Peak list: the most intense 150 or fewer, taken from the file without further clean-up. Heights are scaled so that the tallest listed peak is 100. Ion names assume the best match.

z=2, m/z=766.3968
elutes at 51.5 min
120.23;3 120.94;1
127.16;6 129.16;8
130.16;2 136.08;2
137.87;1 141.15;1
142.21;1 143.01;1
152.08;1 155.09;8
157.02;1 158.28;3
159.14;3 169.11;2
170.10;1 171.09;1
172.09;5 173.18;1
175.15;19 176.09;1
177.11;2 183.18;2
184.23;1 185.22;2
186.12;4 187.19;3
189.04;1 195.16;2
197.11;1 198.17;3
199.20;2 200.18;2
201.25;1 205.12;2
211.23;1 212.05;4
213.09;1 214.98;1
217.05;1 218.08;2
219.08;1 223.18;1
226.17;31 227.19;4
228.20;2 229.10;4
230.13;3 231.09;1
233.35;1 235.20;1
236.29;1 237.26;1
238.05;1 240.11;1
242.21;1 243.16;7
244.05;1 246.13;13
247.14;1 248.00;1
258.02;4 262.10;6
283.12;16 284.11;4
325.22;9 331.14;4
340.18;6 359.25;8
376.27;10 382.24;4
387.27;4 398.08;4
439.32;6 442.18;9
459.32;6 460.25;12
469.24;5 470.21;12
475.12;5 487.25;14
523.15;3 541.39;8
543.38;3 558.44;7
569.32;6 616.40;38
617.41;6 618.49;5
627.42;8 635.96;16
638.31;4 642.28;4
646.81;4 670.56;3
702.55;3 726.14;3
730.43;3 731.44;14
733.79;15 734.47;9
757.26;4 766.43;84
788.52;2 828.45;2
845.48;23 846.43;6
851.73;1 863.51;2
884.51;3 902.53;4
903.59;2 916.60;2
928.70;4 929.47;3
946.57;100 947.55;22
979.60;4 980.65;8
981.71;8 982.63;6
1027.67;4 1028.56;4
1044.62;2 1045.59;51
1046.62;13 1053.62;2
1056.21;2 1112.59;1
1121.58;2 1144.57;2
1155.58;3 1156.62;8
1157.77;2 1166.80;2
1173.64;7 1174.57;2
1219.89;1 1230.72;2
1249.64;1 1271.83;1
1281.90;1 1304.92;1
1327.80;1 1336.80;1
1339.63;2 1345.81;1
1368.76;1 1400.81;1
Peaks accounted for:
946.57 → y9
1045.59 → y10
616.40 → y6
845.48 → y8
947.55 → y9 13C
175.15 → y1
635.96 → y12^2
731.44 → y7
487.25 → b5
1046.62 → y10 13C
246.13 → y2
470.21 → b5-NH3
460.25 → y4
541.39 → y5-H2O
359.25 → y3 or b4
1156.62 → y11-NH3 or b12-NH3
846.43 → y8 13C
262.10 → b3
569.32 → b6-NH3
459.32 → a5
617.41 → y6 13C
469.24 → b5-H2O
1028.56 → y10-NH3
229.10 → y2-NH3
331.14 → a4
1027.67 → y10-H2O
205.12 → b2
828.45 → y8-NH3
Top candidate: FGGPQVTNDGVTIAR
Confidence in the match: high
Could also be: none close
Mods: none
Calculated monoisotopic mass: 1530.7791 Da
Error: -0.0 ppm
Share of listed intensity explained: 47%
Measured neutral mass: 1530.779 Da

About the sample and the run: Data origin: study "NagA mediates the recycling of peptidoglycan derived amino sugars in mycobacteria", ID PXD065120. organism=Mycolicibacterium smegmatis. Recorded for this sample: material: whole cells; medium: Middlebrook 7H9; time: mid-exponential phase (OD600 0.8); genotype: wild type. Enzyme used for proteolysis: trypsin. Run on Orbitrap Fusion. Fragment m/z values are accurate only to about 0.5.